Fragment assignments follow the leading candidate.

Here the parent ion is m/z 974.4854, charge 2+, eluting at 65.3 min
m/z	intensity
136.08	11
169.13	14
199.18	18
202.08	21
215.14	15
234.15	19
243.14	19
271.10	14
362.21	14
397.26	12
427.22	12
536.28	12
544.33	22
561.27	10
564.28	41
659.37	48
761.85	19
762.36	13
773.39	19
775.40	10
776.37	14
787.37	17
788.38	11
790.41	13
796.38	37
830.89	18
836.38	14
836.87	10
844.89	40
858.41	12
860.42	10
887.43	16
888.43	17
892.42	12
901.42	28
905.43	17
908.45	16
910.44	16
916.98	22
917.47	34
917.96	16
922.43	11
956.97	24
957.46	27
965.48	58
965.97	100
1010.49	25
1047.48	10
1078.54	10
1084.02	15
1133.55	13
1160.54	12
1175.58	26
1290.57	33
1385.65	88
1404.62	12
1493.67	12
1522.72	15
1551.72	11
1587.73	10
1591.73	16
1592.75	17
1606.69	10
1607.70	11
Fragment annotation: 397.26 y3, 544.33 y4, 773.39 y6, 1591.73 y13, 796.38 y13 2+, 860.42 y14 2+, 916.98 y15 2+, 1175.58 b10, 1404.62 b12, 1551.72 b13, 776.37 b13 2+, 844.89 b14 2+, 901.42 b15 2+, 787.37 y13-H2O 2+, 908.45 y15-NH3 2+, 836.38 b14-NH3 2+, 892.42 b15-H2O 2+, 965.48 precursor-H2O 2+, 965.97 precursor-NH3 2+
Ranked matches:
1. DLKPENILVDNDFHIK and a potassium ion in place of a proton (+37.956 Da), position not fixed by the fragments (90%)
Protein match: Receptor-interacting serine/threonine-protein kinase 1 (RIPK1, Q13546)
Taxon: Homo sapiens
Neutral mass: 1946.956 Da

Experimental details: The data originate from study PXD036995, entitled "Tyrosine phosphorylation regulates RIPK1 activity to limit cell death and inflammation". Sample origin: Homo sapiens. Sample conditions: strain: HEK293T; material: cells; genotype: overexpression of Flag-tagged human RIPK1; treatment: anti-Flag pull-down of Flag-RIPK1; extract: anti-Flag immunoprecipitate, in-gel tryptic digest. Protein cleavage by trypsin. Instrument = Orbitrap Fusion; fragmentation = HCD.